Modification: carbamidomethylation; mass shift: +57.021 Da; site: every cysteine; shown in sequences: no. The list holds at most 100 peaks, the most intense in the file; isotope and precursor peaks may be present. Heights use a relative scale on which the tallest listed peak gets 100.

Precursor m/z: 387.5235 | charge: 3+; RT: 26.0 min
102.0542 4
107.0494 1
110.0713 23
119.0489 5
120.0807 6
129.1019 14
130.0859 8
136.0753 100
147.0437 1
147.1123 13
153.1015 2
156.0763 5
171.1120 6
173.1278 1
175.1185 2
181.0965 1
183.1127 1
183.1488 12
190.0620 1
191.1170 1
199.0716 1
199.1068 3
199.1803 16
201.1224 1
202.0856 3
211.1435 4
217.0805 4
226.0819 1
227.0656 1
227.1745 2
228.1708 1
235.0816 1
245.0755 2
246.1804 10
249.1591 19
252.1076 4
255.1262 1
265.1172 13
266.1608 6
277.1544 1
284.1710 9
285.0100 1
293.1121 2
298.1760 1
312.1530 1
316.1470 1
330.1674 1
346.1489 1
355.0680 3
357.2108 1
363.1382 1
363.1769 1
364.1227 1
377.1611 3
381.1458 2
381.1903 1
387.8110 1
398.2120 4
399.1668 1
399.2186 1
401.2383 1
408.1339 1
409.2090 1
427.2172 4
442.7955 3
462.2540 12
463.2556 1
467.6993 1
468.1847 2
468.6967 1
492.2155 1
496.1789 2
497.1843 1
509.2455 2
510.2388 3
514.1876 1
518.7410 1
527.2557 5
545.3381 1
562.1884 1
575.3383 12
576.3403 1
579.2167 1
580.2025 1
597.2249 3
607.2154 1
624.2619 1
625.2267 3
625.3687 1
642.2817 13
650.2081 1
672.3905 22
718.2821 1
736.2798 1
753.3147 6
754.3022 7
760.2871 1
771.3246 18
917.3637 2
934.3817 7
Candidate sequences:
1. ILYEDENHK (99%)
Modified residues: none; Precursor error: -2.0 ppm; Share of listed intensity explained: 65%; Bonds covered: 7 of 8; From protein: Metallo-beta-lactamase domain-containing protein (HMPREF9195_00143, A0AA87NWC9); Order not fixed by the main ion series: none
Explained peaks:
mz,ion
102.0542,E immonium
110.0713,H immonium
129.1019,y1-18
130.0859,y1-17
136.0753,Y immonium
147.1123,y1
199.1803,a2
217.0805,ED-28 internal
227.0656,ED-18 internal
227.1745,b2
245.0755,ED internal
249.1591,LY-28 internal
252.1076,NH internal
255.1262,y4-18^2
265.1172,YE-28 internal
266.1608,y2-18
277.1544,LY internal
284.1710,y2
293.1121,YE internal
377.1611,y6-18^2
381.1903,y3-17
398.2120,y3
399.2186,y3 13C
467.6993,y7^2
496.1789,DENH internal
497.1843,DENH internal 13C
509.2455,y4-18
527.2557,y4
642.2817,y5
753.3147,y6-18
754.3022,y6-17
771.3246,y6
917.3637,y7-17
934.3817,y7

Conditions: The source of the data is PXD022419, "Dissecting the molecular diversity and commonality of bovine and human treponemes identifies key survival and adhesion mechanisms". Experimental condition: material: cell pellet. The protease used was trypsin. Source instrument: Q Exactive.